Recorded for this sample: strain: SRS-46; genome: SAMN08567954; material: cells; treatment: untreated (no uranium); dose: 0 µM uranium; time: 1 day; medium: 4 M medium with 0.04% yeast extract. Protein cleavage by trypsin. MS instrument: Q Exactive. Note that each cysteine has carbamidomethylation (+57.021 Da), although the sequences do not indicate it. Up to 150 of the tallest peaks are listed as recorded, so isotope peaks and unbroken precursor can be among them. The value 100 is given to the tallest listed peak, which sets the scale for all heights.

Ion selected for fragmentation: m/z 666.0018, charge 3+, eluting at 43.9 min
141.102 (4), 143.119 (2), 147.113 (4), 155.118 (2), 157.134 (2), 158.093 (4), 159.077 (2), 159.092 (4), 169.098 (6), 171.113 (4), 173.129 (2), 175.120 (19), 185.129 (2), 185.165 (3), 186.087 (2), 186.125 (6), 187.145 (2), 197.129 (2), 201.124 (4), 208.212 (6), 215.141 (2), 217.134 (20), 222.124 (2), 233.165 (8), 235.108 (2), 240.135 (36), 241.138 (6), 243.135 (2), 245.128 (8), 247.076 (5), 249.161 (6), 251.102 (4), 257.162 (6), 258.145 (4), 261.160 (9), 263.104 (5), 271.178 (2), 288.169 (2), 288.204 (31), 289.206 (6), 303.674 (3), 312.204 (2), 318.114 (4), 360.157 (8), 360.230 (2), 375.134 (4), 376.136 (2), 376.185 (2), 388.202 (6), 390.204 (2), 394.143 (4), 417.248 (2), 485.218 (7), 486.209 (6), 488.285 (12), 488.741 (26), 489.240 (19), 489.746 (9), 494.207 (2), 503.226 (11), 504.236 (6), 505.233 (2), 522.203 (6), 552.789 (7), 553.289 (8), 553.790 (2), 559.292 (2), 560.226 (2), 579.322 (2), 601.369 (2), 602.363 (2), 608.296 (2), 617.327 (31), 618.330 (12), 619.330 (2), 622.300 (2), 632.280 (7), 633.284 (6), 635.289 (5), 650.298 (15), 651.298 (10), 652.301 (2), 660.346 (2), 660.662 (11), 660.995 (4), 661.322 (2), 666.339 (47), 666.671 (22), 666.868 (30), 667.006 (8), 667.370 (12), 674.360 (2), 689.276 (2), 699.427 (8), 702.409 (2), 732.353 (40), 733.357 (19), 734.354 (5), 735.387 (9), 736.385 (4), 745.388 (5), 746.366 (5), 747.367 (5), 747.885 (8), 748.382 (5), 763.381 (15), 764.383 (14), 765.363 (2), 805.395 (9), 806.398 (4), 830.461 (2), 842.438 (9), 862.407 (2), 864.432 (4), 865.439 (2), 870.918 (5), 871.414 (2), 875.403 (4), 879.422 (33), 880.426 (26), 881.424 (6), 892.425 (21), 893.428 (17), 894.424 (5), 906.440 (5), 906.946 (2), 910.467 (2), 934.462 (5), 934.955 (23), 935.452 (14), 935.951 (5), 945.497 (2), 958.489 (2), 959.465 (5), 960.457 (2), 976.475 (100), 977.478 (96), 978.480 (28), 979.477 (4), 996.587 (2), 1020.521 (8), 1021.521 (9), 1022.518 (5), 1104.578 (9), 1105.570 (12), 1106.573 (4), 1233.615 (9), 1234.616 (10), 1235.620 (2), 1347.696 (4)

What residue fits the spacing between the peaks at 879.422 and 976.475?
Taking the difference yields 97.053, in agreement with proline (P), residue mass 97.053.

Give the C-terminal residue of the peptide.
Arginine, R.

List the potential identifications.
KGAMDFIEKPFDEAELR [near certain]

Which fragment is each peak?
158.09: y1-NH3+; 169.10: b2-NH3+; 175.12: y1+; 186.13: b2+; 215.14: internal IE-CO; 217.13: internal PF-CO; 233.17: internal FI-CO; 235.11: internal DF-CO; 240.14: b3-NH3+; 241.14: b3-NH3+ iso1; 243.14: internal IE; 245.13: internal PF; 247.08: internal MD; 257.16: b3+; 258.15: internal EK; 261.16: internal FI; 263.10: internal DF; 271.18: y2-NH3+; 288.20: y2+; 289.21: y2+ iso1; 318.11: internal AMD; 360.16: internal PFD; 375.13: internal GAMD; 376.14: internal GAMD iso1; 376.19: internal DFI; 388.20: b4+; 390.20: internal FIE; 394.14: internal MDF; 417.25: y3+; 485.22: b5-H2O+; 488.29: y4+; 488.74: y8++; 489.24: y8++ iso1; 489.75: y8++ iso2; 503.23: b5+; 505.23: internal DFIE; 552.79: y9++; 553.29: y9++ iso1; 553.79: y9++ iso2; 559.29: b10++; 617.33: y5+; 618.33: y5+ iso1; 619.33: y5+ iso2; 622.30: a6+; 650.30: b6+; 651.30: b6+ iso1; 652.30: b6+ iso2; 689.28: internal PFDEAE; 732.35: y6+; 733.36: y6+ iso1; 734.35: y6+ iso2; 735.39: a7+; 736.39: a7+ iso1; 763.38: b7+; 764.38: b7+ iso1; 864.43: a8+; 865.44: a8+ iso1; 875.40: b8-NH3+; 879.42: y7+; 880.43: y7+ iso1; 881.42: y7+ iso2; 892.43: b8+; 893.43: b8+ iso1; 894.42: b8+ iso2; 976.48: y8+; 977.48: y8+ iso1; 978.48: y8+ iso2; 979.48: y8+ iso3; 1020.52: b9+; 1021.52: b9+ iso1; 1022.52: b9+ iso2; 1104.58: y9+; 1233.62: y10+; 1234.62: y10+ iso1; 1235.62: y10+ iso2

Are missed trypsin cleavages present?
The count is 1, after K1.